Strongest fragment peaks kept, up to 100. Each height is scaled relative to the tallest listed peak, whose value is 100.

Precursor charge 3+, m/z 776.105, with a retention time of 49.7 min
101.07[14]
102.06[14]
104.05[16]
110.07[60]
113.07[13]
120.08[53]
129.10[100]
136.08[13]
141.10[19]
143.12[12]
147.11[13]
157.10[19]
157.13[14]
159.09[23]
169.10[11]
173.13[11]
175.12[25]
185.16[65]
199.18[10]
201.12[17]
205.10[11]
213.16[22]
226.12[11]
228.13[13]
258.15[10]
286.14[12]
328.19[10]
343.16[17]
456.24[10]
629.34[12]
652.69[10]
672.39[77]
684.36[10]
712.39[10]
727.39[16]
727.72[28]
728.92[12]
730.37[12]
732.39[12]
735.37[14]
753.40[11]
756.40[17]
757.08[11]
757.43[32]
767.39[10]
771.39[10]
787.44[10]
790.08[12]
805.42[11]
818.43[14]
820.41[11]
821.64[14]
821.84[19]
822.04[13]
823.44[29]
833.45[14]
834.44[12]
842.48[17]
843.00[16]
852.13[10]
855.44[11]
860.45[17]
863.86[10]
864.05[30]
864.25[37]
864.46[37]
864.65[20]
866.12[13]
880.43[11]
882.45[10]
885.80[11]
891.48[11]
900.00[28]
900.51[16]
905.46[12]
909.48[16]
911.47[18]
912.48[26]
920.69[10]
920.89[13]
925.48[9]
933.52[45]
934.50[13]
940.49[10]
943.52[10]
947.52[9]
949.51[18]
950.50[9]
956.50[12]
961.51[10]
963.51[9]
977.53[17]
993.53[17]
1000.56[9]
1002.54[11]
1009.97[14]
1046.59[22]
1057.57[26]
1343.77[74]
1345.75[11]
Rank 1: LVDSLDGLGLPSLIGMDKLTLR
P(correct): 90%
Other contenders: n/a
Mods: none | Theoretical neutral mass: 2325.2978 Da | Bond coverage: 10 of 21 | Source protein: UTP--glucose-1-phosphate uridylyltransferase (Amuc_1741, B2UMK3) | Residues the ladder does not order: L1-V2, S4-L5, G7-L8, P11-L13, G15-L21
Peak assignments:
ion	m/z
Imm-M	104.05
y1	175.12
a2	185.16
b2	213.16
int(GLG)	228.13
b3	328.19
int(DGLG)	343.16
y12(2+)	672.39
y13(2+)	728.92
y14(2+)	757.43
y16(2+)	842.48
y17-17(2+)	891.48
y17(2+)	900.00
y8	933.52
y9	1046.59
y20(2+)	1057.57
y12	1343.77

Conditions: The sample under study is from Akkermansia muciniphila ATCC BAA-835. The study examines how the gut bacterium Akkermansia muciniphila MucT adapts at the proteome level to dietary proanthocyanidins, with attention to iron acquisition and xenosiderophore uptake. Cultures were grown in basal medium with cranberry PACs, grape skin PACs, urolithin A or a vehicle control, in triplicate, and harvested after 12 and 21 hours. The sample: strain: MucT (ATCC BAA-835); material: cells; medium: basal medium; treatment: vehicle control; time: 12 h. Enzyme: trypsin. The measurements used Orbitrap Exploris 480 as the mass spectrometer and HCD for fragmentation.